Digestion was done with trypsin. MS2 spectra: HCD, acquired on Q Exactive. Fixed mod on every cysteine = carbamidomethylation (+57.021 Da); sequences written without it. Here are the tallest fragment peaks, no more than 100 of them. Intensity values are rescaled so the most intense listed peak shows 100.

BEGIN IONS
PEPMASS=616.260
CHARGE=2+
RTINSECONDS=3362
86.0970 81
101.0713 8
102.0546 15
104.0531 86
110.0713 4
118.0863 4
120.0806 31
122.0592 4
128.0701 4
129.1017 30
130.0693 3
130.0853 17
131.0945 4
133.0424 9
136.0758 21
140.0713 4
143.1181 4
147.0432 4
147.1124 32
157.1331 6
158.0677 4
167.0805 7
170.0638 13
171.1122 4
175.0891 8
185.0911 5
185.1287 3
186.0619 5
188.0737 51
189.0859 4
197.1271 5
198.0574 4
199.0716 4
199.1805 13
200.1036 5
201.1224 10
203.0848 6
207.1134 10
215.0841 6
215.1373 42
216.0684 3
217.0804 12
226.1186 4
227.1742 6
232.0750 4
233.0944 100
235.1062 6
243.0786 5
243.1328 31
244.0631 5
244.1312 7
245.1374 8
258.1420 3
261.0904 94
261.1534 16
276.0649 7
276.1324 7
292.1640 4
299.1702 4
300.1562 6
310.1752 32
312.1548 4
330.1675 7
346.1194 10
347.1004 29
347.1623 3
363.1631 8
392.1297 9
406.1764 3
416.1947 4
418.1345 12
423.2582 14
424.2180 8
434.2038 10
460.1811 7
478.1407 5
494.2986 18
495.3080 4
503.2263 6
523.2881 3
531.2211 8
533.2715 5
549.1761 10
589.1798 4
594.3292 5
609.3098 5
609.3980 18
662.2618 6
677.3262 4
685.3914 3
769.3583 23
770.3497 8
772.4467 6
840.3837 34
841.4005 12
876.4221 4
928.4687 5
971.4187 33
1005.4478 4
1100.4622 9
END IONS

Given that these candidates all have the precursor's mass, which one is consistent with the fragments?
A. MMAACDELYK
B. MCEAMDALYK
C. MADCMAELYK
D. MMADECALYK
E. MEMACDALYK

Result: E, MEMACDALYK. Matched b and y fragment ions: 4 for A, 5 for B, 6 for C, 5 for D and 10 for E.

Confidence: 0.99
What each peak is: y1 at 147.11, y2 at 310.18, y3 at 423.26, y4 at 494.30, y6 at 769.36, y7 at 840.38, y8 at 971.42, y9 at 1100.46, b2 at 261.09, b3 at 392.13, y1-H2O at 129.10, y1-NH3 at 130.09, y2-H2O at 292.16, b2-H2O at 243.08, a2 at 233.09, internal AL-CO at 157.13, internal MA-CO at 175.09, internal AL at 185.13, internal MA at 203.08, internal AC at 232.08, internal CD at 276.06, internal DAL at 300.16, internal ACD at 347.10, internal ACDA at 418.13, internal CDAL at 460.18, internal MACD at 478.14, immonium L/I at 86.10, immonium E at 102.05, immonium M at 104.05, immonium C(cam) at 133.04, immonium Y at 136.08